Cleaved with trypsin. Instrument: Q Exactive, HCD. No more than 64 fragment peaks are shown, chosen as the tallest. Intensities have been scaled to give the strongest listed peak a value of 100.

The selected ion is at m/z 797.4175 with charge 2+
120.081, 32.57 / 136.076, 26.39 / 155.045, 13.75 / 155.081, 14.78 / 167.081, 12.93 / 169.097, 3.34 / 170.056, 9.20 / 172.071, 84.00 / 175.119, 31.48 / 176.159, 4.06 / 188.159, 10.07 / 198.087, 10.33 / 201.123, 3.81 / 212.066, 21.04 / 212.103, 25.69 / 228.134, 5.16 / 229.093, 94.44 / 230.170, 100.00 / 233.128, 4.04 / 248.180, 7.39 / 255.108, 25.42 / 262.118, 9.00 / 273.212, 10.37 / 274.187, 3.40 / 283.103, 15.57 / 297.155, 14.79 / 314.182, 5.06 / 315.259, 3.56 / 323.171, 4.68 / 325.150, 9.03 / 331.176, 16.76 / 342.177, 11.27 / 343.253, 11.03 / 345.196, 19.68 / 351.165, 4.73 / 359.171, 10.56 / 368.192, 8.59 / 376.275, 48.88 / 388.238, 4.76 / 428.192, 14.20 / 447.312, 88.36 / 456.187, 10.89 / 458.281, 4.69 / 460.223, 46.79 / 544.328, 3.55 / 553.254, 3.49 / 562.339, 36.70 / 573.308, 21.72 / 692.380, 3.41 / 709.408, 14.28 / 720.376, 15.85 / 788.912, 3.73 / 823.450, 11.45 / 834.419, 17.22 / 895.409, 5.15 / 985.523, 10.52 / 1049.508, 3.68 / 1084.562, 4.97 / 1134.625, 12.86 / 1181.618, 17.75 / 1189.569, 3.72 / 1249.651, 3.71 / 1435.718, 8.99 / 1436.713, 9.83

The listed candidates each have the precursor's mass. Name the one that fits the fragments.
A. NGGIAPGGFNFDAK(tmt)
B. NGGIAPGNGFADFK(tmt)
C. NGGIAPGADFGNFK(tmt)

The answer is A, NGGIAPGGFNFDAK(tmt). A count of matched b and y ions gives 10 for A, 7 for B and 6 for C.

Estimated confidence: 0.99
Assigned peaks: 120.081 (F immonium), 155.045 (b2-17), 155.081 (internal PG), 169.097 (internal AP), 172.071 (b2), 212.066 (b3-17), 212.103 (internal PGG), 228.134 (internal GGI), 229.093 (b3), 230.170 (intact tag), 262.118 (internal FN), 314.182 (a4), 325.150 (b4-17), 342.177 (b4), 359.171 (internal PGGF), 376.275 (y1), 447.312 (y2), 544.328 (y3-18), 562.339 (y3), 692.380 (y4-17), 709.408 (y4), 823.450 (y5), 1084.562 (y8), 1181.618 (y9)